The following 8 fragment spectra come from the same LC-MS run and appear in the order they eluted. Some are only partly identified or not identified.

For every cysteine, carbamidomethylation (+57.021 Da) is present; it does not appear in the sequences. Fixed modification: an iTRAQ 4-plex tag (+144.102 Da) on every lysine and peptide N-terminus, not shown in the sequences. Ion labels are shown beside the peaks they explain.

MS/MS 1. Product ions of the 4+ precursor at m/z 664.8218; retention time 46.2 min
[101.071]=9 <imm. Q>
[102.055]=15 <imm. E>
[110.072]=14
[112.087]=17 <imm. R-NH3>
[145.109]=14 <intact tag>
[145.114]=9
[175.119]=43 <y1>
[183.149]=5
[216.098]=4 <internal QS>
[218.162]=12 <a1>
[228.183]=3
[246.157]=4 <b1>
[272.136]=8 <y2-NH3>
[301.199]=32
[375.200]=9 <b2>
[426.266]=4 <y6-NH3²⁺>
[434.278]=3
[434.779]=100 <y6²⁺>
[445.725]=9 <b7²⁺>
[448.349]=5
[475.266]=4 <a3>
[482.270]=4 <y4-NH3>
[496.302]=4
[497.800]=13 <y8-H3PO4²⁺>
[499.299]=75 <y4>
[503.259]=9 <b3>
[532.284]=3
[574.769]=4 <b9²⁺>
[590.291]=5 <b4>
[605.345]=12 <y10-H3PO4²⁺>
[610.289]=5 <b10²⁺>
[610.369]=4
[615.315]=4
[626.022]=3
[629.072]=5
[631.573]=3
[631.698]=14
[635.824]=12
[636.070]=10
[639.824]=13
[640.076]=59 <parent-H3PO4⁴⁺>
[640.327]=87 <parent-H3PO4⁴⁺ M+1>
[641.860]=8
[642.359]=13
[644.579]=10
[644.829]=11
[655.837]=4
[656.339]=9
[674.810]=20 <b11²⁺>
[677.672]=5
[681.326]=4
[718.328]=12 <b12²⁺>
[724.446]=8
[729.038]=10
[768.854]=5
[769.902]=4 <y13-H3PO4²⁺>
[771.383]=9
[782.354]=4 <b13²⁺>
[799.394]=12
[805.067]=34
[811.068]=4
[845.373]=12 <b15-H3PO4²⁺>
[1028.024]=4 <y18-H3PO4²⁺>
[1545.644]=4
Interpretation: TEQSSGREEAESQGS[Phospho]PKPLNR picked at isotope +1, probability 0.99

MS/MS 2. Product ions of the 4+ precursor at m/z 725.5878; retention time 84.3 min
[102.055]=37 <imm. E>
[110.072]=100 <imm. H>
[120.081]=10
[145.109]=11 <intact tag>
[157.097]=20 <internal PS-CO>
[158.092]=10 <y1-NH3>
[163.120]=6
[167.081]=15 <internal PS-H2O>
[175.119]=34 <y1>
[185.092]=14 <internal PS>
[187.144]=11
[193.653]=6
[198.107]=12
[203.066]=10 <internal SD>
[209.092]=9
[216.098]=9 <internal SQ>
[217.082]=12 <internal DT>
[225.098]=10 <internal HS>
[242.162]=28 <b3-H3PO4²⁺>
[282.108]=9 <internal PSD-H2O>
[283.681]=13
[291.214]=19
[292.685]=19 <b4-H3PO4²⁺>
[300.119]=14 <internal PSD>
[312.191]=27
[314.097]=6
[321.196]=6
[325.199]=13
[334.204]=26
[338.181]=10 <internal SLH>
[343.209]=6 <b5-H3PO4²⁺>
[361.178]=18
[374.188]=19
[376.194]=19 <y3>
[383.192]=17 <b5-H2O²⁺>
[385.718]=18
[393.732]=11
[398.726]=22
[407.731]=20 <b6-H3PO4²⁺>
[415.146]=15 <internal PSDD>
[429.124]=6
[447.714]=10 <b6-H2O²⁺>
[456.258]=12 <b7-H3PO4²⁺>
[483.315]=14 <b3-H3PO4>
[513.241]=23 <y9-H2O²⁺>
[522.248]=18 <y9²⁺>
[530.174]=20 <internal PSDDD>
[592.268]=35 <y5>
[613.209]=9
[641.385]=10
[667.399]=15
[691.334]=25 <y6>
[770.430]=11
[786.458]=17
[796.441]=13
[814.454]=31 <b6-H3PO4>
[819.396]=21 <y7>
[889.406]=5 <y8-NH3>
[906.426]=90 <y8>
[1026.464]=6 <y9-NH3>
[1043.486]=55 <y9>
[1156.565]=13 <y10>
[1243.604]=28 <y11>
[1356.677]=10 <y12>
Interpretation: RLS[Phospho]TTEPSDDDTISLHSQVSESNR picked at isotope +1, probability 0.90; RLST[Phospho]TEPSDDDTISLHSQVSESNR picked at isotope +1, probability 0.05
Positional isomers that this scan does not fully resolve.

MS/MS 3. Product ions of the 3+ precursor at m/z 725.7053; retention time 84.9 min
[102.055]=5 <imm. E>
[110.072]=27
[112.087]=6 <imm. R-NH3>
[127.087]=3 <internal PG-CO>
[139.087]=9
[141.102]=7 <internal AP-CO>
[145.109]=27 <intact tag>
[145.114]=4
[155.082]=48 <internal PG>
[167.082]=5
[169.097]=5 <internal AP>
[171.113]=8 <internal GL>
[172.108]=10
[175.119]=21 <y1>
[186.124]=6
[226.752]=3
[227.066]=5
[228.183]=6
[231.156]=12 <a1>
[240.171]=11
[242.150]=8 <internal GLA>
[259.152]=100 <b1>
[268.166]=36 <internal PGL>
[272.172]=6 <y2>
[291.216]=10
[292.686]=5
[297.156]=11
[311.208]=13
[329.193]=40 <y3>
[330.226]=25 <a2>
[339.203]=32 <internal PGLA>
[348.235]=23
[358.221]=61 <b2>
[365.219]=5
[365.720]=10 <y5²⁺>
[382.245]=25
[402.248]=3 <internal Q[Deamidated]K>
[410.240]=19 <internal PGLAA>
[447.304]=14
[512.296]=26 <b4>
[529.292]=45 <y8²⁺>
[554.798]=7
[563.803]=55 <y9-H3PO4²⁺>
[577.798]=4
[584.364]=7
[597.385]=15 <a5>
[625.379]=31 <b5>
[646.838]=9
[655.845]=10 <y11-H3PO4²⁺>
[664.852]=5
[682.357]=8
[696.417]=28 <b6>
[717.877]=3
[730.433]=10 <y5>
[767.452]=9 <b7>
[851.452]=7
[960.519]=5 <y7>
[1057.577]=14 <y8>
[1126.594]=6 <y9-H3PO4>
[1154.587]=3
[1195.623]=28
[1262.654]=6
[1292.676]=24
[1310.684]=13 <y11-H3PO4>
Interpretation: NVPGLAAPSS[Phospho]PTQ[Deamidated]KEGPR, probability 0.90

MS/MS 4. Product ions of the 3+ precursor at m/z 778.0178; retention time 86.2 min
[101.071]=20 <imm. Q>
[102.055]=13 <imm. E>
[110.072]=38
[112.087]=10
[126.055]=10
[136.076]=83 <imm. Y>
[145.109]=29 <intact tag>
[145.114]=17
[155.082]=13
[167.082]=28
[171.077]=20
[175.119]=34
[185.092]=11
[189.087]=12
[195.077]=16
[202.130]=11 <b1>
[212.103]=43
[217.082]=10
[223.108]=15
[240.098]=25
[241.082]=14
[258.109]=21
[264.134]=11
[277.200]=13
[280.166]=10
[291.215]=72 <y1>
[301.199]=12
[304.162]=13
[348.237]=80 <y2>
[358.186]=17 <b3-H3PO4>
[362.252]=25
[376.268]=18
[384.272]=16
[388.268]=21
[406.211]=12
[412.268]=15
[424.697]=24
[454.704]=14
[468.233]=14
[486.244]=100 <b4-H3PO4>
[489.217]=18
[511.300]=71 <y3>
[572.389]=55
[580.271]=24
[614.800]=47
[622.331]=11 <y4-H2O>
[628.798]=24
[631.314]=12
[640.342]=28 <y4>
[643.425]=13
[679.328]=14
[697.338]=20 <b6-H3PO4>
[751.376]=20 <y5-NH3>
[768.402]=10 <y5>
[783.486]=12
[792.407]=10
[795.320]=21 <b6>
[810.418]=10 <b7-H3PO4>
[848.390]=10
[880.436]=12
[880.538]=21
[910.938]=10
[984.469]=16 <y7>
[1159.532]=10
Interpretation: GSS[Phospho]QPNLSTSYSEQEYGK picked at isotope +2, probability 0.75; GS[Phospho]SQPNLSTSYSEQEYGK picked at isotope +2, probability 0.20
Positional isomers that this scan does not fully resolve.

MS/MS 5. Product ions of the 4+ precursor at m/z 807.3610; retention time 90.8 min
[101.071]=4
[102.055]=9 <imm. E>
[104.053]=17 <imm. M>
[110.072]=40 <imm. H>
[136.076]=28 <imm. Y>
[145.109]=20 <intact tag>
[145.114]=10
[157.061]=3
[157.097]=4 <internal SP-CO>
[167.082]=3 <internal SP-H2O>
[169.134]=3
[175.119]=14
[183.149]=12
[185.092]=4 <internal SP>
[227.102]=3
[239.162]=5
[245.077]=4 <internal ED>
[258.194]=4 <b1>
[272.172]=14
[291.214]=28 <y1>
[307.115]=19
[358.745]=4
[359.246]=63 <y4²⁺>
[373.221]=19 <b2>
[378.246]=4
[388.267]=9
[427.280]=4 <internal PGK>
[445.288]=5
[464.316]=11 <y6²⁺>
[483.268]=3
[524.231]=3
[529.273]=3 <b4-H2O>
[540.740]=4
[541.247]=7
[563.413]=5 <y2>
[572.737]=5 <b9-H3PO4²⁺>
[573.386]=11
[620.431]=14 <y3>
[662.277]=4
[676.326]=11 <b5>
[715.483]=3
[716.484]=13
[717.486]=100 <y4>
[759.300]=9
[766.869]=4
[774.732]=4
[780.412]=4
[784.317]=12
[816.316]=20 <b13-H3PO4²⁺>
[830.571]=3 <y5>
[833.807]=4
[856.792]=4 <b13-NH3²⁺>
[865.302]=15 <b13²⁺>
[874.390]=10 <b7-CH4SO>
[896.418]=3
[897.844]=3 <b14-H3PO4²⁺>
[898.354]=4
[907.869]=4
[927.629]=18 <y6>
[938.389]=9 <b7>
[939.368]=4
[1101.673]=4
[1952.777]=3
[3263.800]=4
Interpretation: LDSSEM[Oxidation]DHS[Phospho]ENEDYTMSSPLPGKK picked at isotope +1, probability 0.98

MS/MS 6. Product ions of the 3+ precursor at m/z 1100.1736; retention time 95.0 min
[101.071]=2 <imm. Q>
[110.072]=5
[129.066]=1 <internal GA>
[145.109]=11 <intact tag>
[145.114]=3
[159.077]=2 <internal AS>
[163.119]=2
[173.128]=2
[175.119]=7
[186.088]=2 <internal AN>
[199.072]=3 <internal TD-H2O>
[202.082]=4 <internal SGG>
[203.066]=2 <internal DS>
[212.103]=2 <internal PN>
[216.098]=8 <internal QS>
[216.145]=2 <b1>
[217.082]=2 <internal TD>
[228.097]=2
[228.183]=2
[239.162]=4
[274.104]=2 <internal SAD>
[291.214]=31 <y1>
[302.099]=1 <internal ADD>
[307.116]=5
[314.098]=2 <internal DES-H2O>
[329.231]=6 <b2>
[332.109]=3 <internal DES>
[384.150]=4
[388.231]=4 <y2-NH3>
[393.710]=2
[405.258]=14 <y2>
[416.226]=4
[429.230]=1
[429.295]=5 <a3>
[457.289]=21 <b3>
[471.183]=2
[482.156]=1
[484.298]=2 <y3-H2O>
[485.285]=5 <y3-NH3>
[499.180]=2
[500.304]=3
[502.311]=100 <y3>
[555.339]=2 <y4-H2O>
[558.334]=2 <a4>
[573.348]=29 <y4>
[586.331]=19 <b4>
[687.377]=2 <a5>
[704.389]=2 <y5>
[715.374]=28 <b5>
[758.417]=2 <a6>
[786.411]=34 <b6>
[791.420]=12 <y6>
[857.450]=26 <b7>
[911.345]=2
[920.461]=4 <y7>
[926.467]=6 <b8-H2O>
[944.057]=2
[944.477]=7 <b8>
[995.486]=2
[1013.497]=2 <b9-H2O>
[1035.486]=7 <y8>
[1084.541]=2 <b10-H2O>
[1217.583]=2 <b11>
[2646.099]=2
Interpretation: ALQEEAASSADDQSGGANTDSLDESMAPNK picked at isotope +1, probability 0.90; ALQEEAASSADDQSGGAN[Deamidated]TDSLDESMAPNK, probability 0.05
The extra dalton could be deamidation or an isotope peak.

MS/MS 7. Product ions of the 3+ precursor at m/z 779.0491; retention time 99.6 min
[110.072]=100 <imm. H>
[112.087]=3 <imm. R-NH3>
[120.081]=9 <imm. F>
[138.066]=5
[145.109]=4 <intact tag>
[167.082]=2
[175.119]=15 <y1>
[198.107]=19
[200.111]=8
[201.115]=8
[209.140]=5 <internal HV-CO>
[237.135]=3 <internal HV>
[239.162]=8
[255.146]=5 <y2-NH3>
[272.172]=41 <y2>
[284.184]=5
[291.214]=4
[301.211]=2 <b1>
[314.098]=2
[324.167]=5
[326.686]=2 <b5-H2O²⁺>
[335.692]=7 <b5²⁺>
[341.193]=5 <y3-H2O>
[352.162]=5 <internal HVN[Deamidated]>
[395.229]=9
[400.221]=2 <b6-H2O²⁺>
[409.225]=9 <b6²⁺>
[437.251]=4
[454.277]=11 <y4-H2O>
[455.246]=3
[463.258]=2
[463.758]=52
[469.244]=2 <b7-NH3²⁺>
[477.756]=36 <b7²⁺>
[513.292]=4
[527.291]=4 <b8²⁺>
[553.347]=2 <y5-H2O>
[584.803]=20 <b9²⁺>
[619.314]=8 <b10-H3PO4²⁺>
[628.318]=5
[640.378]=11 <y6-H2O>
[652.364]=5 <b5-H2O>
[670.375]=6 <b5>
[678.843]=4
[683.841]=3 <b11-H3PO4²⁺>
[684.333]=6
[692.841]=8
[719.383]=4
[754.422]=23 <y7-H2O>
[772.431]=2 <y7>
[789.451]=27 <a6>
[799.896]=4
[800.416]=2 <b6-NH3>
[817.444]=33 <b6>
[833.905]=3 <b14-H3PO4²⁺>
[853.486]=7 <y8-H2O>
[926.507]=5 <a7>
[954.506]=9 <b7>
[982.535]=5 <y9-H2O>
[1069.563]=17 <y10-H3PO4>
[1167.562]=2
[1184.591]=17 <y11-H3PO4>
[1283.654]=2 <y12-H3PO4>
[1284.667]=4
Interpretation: RPGQSFHVN[Deamidated]S[Phospho]EVNSVLSPR, probability 0.80; RPGQSFHVNSEVNSVLS[Phospho]PR picked at isotope +1, probability 0.10

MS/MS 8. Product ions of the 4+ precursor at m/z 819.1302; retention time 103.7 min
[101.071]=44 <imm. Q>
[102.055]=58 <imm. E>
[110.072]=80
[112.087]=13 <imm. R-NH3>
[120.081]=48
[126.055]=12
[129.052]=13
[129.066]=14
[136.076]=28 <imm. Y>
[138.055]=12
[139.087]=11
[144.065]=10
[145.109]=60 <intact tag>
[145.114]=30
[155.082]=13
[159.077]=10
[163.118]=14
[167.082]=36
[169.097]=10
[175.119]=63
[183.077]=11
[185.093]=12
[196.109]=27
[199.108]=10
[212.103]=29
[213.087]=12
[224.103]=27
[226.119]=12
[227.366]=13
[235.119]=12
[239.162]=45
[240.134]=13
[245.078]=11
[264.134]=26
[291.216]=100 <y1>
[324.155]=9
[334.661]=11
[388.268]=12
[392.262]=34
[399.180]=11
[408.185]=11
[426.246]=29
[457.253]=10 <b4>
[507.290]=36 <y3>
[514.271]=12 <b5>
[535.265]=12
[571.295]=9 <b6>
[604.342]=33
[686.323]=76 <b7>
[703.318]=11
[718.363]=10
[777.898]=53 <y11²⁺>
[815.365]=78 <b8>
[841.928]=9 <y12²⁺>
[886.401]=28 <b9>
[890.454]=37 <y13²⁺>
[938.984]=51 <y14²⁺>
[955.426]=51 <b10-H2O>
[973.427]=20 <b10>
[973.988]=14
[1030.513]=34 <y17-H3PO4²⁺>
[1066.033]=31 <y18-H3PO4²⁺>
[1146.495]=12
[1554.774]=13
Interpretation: GPGTGGDEASAAGGS[Phospho]PPQPPRLEYYESEK picked at isotope +1, probability 0.98

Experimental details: Taxon: Mus musculus. Urea/thiourea lysis, reduction/alkylation, trypsin digestion, 4-plex iTRAQ labelling, phosphopeptide enrichment into single, multi and non-phosphorylated pools, offline HILIC fractionation (10 fractions), DDA on Q Exactive Plus. The sample: material: primary astrocytes; extract: singly phosphorylated peptides; fraction: 2. The protein sample was treated with trypsin for digestion.